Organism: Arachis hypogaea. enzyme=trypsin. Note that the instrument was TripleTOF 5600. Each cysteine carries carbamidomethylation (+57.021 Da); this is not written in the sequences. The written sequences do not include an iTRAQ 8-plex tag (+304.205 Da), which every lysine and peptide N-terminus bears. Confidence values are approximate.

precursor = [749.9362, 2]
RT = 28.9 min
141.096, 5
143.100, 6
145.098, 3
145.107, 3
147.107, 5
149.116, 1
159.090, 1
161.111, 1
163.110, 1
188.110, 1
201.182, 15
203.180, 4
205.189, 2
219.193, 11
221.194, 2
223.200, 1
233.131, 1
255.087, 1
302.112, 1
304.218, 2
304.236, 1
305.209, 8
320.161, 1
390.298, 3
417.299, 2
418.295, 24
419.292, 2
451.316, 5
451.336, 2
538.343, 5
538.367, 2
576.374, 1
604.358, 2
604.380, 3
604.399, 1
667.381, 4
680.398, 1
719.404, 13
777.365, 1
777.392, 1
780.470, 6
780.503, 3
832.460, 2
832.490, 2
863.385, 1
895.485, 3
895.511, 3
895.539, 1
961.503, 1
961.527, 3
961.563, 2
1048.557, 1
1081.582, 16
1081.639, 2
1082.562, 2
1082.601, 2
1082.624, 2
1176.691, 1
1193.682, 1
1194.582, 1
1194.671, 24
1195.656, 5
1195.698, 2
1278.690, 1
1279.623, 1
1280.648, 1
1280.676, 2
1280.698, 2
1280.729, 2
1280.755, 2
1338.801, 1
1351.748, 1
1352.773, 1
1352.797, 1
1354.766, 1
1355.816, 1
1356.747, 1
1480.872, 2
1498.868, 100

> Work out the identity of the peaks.
159.090 = Imm-W | 305.209 = intact tag | 390.298 = a1 | 418.295 = b1 | 451.316 = y1 | 538.343 = y2 | 576.374 = a2 | 604.380 = b2 | 667.381 = y3 | 719.404 = b3 | 780.470 = y4 | 832.490 = b4 | 895.511 = y5 | 961.527 = b5 | 1048.557 = b6 | 1081.582 = y6 | 1498.868 = parent

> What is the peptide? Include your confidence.
1) IWDLESK: secure

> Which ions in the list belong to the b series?
b1, b2, b3, b4, b5 and b6.